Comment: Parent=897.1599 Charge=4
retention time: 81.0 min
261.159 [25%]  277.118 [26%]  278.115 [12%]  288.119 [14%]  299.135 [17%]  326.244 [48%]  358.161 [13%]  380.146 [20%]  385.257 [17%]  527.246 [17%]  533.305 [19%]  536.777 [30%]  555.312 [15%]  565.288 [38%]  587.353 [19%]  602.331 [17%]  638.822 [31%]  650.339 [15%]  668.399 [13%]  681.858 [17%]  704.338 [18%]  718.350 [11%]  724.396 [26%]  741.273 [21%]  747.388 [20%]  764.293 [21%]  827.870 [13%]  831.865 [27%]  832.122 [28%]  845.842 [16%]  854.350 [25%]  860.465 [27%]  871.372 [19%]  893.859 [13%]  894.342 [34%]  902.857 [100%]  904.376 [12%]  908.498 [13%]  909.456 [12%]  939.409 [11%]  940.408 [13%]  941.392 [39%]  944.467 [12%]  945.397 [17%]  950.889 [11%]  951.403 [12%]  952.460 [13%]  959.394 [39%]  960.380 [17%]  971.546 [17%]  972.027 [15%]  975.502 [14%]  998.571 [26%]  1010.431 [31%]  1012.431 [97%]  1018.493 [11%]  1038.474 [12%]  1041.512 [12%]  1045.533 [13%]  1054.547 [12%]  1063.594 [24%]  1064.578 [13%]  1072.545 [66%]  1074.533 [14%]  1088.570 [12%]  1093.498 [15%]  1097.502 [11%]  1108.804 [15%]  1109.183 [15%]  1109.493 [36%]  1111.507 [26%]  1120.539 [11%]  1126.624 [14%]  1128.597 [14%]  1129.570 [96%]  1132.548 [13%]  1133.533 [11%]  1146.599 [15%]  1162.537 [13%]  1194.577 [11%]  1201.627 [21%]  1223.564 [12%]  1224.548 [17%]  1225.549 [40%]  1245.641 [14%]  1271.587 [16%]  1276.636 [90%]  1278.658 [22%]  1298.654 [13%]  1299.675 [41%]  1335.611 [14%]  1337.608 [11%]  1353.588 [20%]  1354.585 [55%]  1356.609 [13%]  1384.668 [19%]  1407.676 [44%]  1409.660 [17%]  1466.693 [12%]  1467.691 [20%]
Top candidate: LFPNSLDQTDMHGDSEYNIMFGPDIC[Carbamidomethyl]GPGTKK with an M+1 precursor
Match probability: 0.85
Other possibilities: anything else 0.15
Molecular formula: C155H234N40O52S3
Monoisotopic mass: 3583.6058 Da
Intensity explained: 26%
Protein's organism: Homo sapiens
Measured neutral mass: 3584.610 Da (M+1 peak)
Residues the ladder does not order: L1-F2, P3-H12, G13-I19, G27-K32
Assignments:
261.16	b2
299.14	internal PNS
380.15	internal SEY
527.25	internal PNSLD
536.78	y10²⁺
565.29	y11²⁺
587.35	y6
638.82	y12²⁺
704.34	y13²⁺
747.39	y7
860.47	y8
975.50	y9
1054.55	y10-H2O
1072.55	y10
1093.50	y20²⁺
1129.57	y11
1276.64	y12
1407.68	y13

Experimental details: Species: Homo sapiens. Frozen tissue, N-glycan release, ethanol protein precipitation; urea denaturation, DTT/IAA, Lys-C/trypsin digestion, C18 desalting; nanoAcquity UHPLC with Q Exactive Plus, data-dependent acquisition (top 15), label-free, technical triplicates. Sample conditions: material: lung tissue; clinical group: adjacent non-malignant lung tissue; method: nanoLC-MS/MS, Q Exactive Plus, data-dependent, label-free. The protease here was trypsin. Ions fragmented via HCD.